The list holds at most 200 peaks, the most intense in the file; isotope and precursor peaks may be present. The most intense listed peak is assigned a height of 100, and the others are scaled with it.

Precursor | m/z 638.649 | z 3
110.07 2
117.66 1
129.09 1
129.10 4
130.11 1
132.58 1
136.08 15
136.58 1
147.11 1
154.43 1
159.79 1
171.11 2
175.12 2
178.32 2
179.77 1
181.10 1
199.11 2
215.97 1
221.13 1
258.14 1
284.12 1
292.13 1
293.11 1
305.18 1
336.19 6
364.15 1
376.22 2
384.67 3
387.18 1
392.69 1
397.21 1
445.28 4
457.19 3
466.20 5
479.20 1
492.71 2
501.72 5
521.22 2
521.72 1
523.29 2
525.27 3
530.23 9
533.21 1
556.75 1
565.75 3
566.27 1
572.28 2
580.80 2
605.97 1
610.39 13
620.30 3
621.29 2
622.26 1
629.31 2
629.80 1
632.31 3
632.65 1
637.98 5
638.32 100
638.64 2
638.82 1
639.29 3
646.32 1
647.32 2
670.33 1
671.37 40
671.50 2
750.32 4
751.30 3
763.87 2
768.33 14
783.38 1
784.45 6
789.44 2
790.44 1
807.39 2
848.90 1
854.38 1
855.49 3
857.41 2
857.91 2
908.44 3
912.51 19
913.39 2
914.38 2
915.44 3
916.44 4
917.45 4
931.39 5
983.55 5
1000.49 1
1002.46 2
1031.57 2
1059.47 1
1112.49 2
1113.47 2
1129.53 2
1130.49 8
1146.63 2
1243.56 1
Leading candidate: QHGSGTAEYAGALPEGLQK
Probability correct: 90%
Chemical formula: C82H128N24O29
Theoretical neutral mass: 1912.9279 Da
Share of listed intensity explained: 47%
Backbone bonds with an ion: 8 of 18
Protein: BY PROTMAP: gi|342321213|gb|EGU13148.1| Proteophosphoglycan ppg4 [Rhodotorula glutinis ATCC 204091] (FGENESH: predicted gene_12.97, A0A0K3CSB3)
Location: 200-218
Protein's organism: Rhodotorula toruloides
Peak labels: 110.07 imm(H); 129.10 y1-H2O; 136.08 imm(Y); 147.11 y1; 171.11 int. GL; 258.14 y2-NH3; 284.12 int. PEG; 292.13 int. YAG; 293.11 int. EY; 336.19 y6(2+); 384.67 b8(2+); 397.21 int. LPEG; 445.28 y4; 457.19 b9-H2O(2+); 466.20 b9(2+); 492.71 b10-H2O(2+); 501.72 b10(2+); 521.22 b11-H2O(2+); 521.72 b11-H2O(2+)+i; 525.27 int. PEGLQ; 530.23 b11(2+); 556.75 b12-H2O(2+); 565.75 b12(2+); 622.26 b7-NH3; 671.37 y6; 750.32 b8-H2O; 751.30 b8-NH3; 768.33 b8; 784.45 y7; 855.49 y8; 912.51 y9; 913.39 b9-H2O; 931.39 b9; 983.55 y10; 1112.49 b12-H2O; 1113.47 b12-NH3; 1130.49 b12; 1243.56 b13

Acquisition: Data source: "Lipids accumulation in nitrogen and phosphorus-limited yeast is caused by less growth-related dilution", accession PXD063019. Species in the dataset: Yarrowia lipolytica and Rhodotorula toruloides. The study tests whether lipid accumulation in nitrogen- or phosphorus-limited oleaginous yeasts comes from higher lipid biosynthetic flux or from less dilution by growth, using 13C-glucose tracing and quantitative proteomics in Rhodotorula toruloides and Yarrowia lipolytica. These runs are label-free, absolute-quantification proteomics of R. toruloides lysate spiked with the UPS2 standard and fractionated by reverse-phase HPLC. Conditions of this sample: strain: IFO0880; material: cells; method: label-free data-dependent acquisition, Orbitrap Fusion Lumos. Cleaved with trypsin. The peptide ions were fragmented by HCD.